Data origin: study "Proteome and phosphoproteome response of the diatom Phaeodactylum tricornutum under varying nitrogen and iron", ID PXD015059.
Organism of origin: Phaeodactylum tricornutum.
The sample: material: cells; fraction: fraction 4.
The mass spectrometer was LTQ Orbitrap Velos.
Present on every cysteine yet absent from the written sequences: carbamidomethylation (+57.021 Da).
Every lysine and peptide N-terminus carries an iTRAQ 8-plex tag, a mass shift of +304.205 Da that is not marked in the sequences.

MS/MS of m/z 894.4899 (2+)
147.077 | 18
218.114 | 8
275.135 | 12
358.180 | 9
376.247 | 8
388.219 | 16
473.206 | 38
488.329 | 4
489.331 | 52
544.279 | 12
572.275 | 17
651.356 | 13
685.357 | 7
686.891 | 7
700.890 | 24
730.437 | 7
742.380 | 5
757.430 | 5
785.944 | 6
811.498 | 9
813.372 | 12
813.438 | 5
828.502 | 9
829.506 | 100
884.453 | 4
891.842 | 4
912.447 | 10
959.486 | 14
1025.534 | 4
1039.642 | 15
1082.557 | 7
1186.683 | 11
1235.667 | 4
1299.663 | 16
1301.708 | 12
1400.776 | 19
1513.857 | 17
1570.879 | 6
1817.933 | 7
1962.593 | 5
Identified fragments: 147.077 -> y1; 218.114 -> y2; 275.135 -> y3; 358.180 -> PIM(+15.99) internal; 376.247 -> b1; 388.219 -> y4; 473.206 -> PIM(+15.99)D internal; 489.331 -> b2; 572.275 -> PIM(+15.99)DV internal; 685.357 -> y7-64; 730.437 -> b5; 811.498 -> b6-18; 829.506 -> b6; 959.486 -> y9; 1039.642 -> b8; 1186.683 -> b9; 1235.667 -> y13-64; 1299.663 -> y13; 1301.708 -> b10; 1400.776 -> b11; 1513.857 -> b12; 1570.879 -> b13
Possible peptides:
#1 AIPGSVPIM(+15.99)DVLGAQ (prob. 0.99)
Modified residues: oxidation on M9
Chemical formula: C72[13C]7H134N19[15N]O24S
Calculated monoisotopic mass: 1786.9806 Da
Precursor neutral mass: 1786.965 Da